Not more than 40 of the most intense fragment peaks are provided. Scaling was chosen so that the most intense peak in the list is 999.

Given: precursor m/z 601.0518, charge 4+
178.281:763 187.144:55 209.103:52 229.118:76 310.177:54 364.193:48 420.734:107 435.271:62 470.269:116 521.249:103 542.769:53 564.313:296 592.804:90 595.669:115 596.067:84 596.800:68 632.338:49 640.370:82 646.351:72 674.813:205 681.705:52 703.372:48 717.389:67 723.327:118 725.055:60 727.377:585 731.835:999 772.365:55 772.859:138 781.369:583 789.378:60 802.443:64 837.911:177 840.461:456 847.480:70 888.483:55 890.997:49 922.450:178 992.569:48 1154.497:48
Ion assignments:
ion	m/z
b2	209.10
int(DI)	229.12
y2	310.18
b6++	364.19
b7++	420.73
b4	435.27
b8++	470.27
y14+++	521.25
b5	564.31
precursor-NH3++++	596.80
y12++	674.81
y13-NH3++	723.33
b6	727.38
y13++	731.84
y14-H2O++	772.37
y14-NH3++	772.86
y14++	781.37
y15++	837.91
b7	840.46
y8	922.45
Peptide call: HAILEYLVNSMAHPTADDIYK
ID confidence: 0.90
Mods: none
Molecular formula: C108H165N27O33S
Calculated monoisotopic mass: 2400.1784 Da
Mass error: -0.1 ppm
Backbone bonds with an ion: 9 of 20
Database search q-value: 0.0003
Protein match: Peroxide operon regulator (perR, P71086)
Species: Bacillus subtilis
Order not fixed by the main ion series: H1-A2, S10-H13, P14-I19, Y20-K21

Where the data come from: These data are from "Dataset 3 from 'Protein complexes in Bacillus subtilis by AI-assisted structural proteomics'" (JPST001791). The biological source of the sample is Bacillus subtilis subsp. subtilis str. 168. Proteins were proteolysed with trypsin. Analysis was carried out on Orbitrap Fusion Lumos.